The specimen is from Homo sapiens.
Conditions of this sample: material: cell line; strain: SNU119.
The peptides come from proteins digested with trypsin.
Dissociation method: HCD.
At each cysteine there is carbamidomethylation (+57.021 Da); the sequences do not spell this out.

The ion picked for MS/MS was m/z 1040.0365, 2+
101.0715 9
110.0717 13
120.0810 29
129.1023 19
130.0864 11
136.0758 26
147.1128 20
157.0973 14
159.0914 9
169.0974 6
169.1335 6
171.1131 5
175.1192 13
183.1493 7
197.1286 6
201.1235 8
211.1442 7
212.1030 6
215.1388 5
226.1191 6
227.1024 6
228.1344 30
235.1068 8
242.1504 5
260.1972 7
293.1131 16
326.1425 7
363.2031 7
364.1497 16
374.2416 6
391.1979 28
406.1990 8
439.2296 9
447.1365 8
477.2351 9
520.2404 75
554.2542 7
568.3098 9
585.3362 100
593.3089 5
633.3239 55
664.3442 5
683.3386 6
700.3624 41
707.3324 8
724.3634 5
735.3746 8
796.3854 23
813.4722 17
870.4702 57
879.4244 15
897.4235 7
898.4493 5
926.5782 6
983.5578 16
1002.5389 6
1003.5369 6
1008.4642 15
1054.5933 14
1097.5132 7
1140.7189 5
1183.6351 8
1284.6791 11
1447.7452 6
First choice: [Acetyl]-LAYELYTEALGIDPNNIK
Confidence: near certain, 99%
Modified residues: acetylation on the N-terminus
Chemical formula: C95H147N21O31
Calculated mass: 2078.0572 Da
Mass error: +0.6 ppm
Intensity explained: 43%
Bond coverage: 11 of 17
Protein: DnaJ homolog subfamily C member 7 (DNAJC7, Q99615)
Location: 274-291
Organism: Homo sapiens
Measured neutral mass: 2078.058 Da
Stretches of unproven order: L1-L5, G11-I12, P14-N15
Fragment ions: 129.1023: y1-18, 130.0864: y1-17, 136.0758: immonium Y, 147.1128: y1, 242.1504: internal ALG, 260.1972: y2, 364.1497: internal AYE, 374.2416: y3, 406.1990: internal YEL, 439.2296: internal PNNI, 477.2351: internal AYEL, 568.3098: y5-17, 585.3362: y5, 683.3386: y6-17, 700.3624: y6, 870.4702: y8, 983.5578: y9, 1054.5933: y10, 1183.6351: y11, 1284.6791: y12, 1447.7452: y13